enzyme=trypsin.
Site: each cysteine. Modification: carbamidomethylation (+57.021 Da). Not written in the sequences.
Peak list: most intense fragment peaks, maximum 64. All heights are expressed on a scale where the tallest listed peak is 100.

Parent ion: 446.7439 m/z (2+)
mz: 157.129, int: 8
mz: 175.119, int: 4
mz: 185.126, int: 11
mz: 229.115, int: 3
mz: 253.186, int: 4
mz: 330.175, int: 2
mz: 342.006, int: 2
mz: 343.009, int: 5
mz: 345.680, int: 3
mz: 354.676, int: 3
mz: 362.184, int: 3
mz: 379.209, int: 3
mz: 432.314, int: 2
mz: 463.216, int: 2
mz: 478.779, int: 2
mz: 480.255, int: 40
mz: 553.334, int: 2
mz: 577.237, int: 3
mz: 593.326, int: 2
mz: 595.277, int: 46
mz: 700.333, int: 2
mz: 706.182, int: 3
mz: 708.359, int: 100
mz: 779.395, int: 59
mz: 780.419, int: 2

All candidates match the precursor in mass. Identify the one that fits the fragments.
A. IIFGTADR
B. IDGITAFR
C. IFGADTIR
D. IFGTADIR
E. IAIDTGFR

IAIDTGFR, option E.

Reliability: firm
Fragment annotation: a2 157.13, y1 175.12, b2 185.13, int. ID 229.12, y6-H2O++ 345.68, y6++ 354.68, y3-NH3 362.18, y3 379.21, y4-NH3 463.22, y4 480.26, y5 595.28, y6 708.36, y7 779.40